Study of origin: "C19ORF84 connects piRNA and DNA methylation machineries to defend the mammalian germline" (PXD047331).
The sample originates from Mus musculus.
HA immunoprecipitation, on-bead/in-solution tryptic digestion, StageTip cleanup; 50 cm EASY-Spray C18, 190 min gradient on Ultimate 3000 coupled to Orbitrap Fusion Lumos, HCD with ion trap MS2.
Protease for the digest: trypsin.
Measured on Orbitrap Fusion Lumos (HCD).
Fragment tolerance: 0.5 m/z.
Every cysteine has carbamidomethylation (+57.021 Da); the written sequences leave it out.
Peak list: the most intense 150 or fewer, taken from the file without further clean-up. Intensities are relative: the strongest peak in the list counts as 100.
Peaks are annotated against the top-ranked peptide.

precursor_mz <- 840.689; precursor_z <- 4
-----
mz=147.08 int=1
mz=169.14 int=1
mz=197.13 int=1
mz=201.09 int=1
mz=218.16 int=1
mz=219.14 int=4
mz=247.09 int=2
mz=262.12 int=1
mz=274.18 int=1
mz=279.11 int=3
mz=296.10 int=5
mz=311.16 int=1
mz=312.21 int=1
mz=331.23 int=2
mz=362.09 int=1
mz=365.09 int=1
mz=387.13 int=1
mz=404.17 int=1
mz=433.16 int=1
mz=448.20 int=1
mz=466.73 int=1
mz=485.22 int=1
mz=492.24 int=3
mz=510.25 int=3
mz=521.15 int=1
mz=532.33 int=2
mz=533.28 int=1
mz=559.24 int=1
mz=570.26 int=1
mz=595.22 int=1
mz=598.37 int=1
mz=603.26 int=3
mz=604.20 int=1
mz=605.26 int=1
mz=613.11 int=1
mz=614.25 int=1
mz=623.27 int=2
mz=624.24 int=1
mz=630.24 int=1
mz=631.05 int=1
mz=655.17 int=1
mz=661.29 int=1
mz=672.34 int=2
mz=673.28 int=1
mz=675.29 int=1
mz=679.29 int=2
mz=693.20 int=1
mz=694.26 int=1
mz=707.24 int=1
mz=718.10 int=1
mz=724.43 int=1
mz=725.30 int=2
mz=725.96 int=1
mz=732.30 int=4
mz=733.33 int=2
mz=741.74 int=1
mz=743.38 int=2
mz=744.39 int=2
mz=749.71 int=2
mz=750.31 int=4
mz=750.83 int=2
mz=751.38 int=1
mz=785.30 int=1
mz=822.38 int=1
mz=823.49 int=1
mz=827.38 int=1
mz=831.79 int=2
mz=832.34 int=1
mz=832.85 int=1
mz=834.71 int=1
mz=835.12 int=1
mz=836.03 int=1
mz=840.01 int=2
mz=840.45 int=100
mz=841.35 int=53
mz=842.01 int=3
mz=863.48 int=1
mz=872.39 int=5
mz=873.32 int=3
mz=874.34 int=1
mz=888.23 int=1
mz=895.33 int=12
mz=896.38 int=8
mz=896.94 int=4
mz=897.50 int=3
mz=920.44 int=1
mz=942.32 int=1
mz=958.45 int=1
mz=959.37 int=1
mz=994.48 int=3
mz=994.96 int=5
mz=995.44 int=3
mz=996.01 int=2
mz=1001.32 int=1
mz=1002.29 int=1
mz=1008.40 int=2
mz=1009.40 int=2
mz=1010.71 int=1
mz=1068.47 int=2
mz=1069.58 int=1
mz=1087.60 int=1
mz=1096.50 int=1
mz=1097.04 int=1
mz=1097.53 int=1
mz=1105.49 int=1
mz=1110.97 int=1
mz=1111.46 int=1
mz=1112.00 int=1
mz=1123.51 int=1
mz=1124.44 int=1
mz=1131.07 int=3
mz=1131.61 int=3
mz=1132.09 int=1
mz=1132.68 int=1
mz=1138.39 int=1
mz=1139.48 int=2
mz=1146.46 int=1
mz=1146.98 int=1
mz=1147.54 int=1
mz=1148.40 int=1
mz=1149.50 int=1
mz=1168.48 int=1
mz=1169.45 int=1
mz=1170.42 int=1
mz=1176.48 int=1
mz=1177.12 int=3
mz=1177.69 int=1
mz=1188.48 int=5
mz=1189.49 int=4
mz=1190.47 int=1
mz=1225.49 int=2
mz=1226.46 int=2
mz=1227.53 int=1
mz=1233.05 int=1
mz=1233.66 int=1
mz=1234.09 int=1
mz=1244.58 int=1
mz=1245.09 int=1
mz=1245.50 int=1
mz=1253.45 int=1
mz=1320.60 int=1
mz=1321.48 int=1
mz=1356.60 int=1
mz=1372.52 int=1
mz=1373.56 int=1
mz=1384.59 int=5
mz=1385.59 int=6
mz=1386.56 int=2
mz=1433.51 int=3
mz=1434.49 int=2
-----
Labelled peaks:
- 147.08: y1 +K
- 404.17: y3 +QE
- 532.33: y4 +Q
- 603.26: y5 +A
- 732.30: y6 +E
- 895.33: y7 +Y
- 1008.40: y8 +I
- 1168.48: y9 +C
- 1225.49: y10 +G
- 1372.52: y11 +F
- 1110.97: y19^2
- 1146.46: y20^2 +A
- 1244.58: y22^2 +PV
- 559.24: b6
- 672.34: b7 +I
- 743.38: b8 +A
- 872.39: b9 +E
- 485.22: b10^2 +P
- 1068.47: b11 +V
- 1139.48: b12 +A
- 570.26: b12^2
- 994.96: b20^2
- 1096.50: b22^2 +FG
- 1176.48: b23^2 +C
- 1233.05: b24^2 +I
- 533.28: y4 13C
- 604.20: y5 13C
- 673.28: b7 13C
- 733.33: y6 13C
- 873.32: b9 13C
- 1009.40: y8 13C
- 1069.58: b11 13C
- 1169.45: y9 13C
- 1226.46: y10 13C
- 1373.56: y11 13C
ID: KNGSTAIAEPVASLQKPVPVFGCIYEAQQEK (0.99)
Elemental formula: C149H239N39O47S
Calculated mass: 3358.7231 Da
Share of listed intensity explained: 18%
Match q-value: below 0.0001
Precursor neutral mass: 3358.727 Da
Order taken from the database: K1-A6, S13-V20, Q29-E30